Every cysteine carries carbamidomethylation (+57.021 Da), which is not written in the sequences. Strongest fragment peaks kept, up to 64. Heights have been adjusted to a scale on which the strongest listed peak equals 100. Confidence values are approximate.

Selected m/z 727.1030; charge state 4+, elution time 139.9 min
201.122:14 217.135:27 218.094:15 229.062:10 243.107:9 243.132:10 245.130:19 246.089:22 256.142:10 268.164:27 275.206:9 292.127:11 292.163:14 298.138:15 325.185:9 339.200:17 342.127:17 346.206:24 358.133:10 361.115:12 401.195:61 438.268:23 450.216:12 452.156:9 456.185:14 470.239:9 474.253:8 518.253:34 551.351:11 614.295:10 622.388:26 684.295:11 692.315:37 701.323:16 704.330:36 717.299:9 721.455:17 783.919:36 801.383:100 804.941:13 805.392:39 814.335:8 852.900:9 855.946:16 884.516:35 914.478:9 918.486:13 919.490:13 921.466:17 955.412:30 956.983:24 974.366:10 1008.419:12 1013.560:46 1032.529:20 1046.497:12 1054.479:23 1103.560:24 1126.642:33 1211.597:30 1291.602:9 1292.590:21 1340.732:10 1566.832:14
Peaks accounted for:
y4	346.206
y6 +GD	518.253
y7 +W	704.330
y8 +P	801.383
y8 2+	401.195
y12	1211.597
y19 2+	1046.497
b2 +LM	245.130
b7	701.323
y2-NH3	201.122
b7-NH3	684.295
a2	217.135
int. GNA	243.107
int. PAE	298.138
int. DGNA	358.133
int. YQC	452.156
int. PWGD	456.185
Candidate peptides:
1. LMVDGNAIAVYQCMKPAEIPWGDAGAK (probable, 90%)
Elemental formula: C128H201N33O38S3
Calculated monoisotopic mass: 2904.3972 Da
Mass error: -4.9 ppm
Bonds covered: 8 of 26
Species: Sparus aurata
Stretches of unproven order: L1-M2, V3-A7, A9-K15, P16-I19, G22-D23, A24-K27
Looks chimeric with: NMDPLNECVANLLNQSTDK, charge 3, m/z 726.00; its peaks: b2 246.089, b3 361.115, y4 450.216, y6 692.315, b7 814.335, y8 918.486, b8 974.366, y9 1032.529, y10 1103.560

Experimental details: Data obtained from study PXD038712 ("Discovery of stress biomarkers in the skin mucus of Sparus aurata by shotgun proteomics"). Organism: Sparus aurata. The sample: material: skin mucus; treatment: hypoxia. Digest: trypsin. Analysis was carried out on Q Exactive.